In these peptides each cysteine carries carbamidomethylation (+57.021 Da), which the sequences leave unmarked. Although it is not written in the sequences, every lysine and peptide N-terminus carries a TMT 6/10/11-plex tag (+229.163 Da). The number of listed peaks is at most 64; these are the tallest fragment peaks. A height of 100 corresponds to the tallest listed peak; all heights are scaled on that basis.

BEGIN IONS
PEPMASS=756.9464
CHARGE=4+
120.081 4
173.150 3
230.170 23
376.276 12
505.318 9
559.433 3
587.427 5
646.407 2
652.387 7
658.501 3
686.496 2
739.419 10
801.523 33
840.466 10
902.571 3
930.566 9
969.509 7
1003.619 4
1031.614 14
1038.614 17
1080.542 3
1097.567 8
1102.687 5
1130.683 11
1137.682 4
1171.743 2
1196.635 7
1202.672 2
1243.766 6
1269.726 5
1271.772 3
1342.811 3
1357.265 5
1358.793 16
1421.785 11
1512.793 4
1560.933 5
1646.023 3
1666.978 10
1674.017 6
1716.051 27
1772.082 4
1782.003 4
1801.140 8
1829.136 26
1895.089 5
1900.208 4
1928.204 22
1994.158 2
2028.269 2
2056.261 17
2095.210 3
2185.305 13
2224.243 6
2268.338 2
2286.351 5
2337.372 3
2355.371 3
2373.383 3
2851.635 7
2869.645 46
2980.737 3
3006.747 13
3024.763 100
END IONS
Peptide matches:
#1 KVDETVLDKIVQETSFEK 0.99
Mods: only the fixed ones
Error: -0.0 ppm
Explained intensity: 76%
Bond coverage: 17 of 17
Protein: Sulfotransferase 1C2 (SULT1C2, O00338)
Protein's organism: Homo sapiens
Neutral mass: 3023.756 Da
Order taken from the database: none
Explained peaks:
| m/z | ion |
|---|---|
| 120.08 | immonium F |
| 230.17 | tag ion |
| 376.28 | y_1+ |
| 505.32 | y_2+ |
| 559.43 | a_1+ |
| 587.43 | b_1+ |
| 652.39 | y_3+ |
| 658.50 | a_2+ |
| 686.50 | b_2+ |
| 739.42 | y_4+ |
| 801.52 | b_3+ |
| 840.47 | y_5+ |
| 902.57 | a_4+ |
| 930.57 | b_4+ |
| 969.51 | y_6+ |
| 1003.62 | a_5+ |
| 1031.61 | b_5+ |
| 1080.54 | y_7-NH3+ |
| 1097.57 | y_7+ |
| 1102.69 | a_6+ |
| 1130.68 | b_6+ |
| 1196.64 | y_8+ |
| 1243.77 | b_7+ |
| 1358.79 | b_8+ |
| 1666.98 | y_10+ |
| 1716.05 | b_9+ |
| 1782.00 | y_11+ |
| 1801.14 | a_10+ |
| 1829.14 | b_10+ |
| 1895.09 | y_12+ |
| 1900.21 | a_11+ |
| 1928.20 | b_11+ |
| 1994.16 | y_13+ |
| 2028.27 | a_12+ |
| 2056.26 | b_12+ |
| 2095.21 | y_14+ |
| 2185.31 | b_13+ |
| 2224.24 | y_15+ |
| 2268.34 | b_14-H2O+ |
| 2286.35 | b_14+ |
| 2355.37 | b_15-H2O+ |
| 2373.38 | b_15+ |
| 3024.76 | precursor+ |

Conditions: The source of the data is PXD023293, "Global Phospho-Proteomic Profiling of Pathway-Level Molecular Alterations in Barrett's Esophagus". In terms of species, the sample is from Homo sapiens. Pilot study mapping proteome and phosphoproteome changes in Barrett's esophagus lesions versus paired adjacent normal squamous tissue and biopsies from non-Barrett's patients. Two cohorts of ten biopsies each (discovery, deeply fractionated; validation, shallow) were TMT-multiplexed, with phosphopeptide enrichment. Experimental condition: material: esophageal biopsy; multiplexed: Barrett's esophagus, paired adjacent normal and non-Barrett's control biopsies. The proteins had been digested by trypsin. The spectra were recorded on Q Exactive HF-X. Processing: isotope clusters collapsed and converted to charge 1; other peaks left as measured.